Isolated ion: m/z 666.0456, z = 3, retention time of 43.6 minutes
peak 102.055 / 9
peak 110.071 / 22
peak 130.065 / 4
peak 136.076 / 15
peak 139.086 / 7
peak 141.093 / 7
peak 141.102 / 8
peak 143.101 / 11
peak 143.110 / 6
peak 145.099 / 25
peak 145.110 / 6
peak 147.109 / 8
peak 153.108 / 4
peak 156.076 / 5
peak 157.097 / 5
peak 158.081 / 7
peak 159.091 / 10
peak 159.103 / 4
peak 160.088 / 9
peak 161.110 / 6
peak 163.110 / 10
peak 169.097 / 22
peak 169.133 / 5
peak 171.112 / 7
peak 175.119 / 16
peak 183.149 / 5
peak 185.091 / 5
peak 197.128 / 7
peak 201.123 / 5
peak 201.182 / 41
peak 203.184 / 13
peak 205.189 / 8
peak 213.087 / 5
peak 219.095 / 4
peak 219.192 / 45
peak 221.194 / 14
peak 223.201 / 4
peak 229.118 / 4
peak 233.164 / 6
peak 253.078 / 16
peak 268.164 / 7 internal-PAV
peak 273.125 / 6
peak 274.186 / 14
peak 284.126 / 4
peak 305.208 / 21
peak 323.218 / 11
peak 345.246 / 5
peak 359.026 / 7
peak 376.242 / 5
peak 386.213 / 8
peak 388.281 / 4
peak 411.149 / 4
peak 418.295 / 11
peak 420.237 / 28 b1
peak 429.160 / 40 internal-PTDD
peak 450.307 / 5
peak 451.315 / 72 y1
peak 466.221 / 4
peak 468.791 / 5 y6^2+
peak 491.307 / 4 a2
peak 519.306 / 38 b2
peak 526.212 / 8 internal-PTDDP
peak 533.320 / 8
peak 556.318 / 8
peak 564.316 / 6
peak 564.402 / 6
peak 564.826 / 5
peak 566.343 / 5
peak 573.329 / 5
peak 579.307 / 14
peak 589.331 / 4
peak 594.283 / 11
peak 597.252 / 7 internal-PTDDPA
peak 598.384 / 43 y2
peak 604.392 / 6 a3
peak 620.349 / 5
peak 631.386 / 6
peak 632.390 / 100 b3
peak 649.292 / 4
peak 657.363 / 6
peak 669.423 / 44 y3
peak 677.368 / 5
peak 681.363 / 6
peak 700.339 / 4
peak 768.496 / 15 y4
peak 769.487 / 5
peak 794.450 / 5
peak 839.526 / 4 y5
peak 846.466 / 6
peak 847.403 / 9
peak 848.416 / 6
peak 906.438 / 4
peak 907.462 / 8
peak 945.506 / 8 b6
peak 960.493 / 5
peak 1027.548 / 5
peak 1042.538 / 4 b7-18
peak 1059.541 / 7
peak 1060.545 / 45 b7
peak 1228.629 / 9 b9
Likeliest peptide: (itraq8)-DVIPTDDPAVAFK(itraq8)
Confidence: firm, 99%
Precursor mass error: +0.6 ppm | Intensity explained: 41% | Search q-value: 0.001 | Protein match: Malate dehydrogenase, cytoplasmic (C7M84_020297, A0A3R7LXH7) | Position in protein: 66-78 | Residues the ladder does not order: P4-D6

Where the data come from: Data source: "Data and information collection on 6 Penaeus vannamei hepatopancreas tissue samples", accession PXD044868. Sampled organism(s): Penaeus vannamei. Sample details: material: hepatopancreas; treatment: white spot syndrome virus infection; time: 12 h post infection. Peptides were generated by digestion with trypsin. Acquired on Q Exactive HF.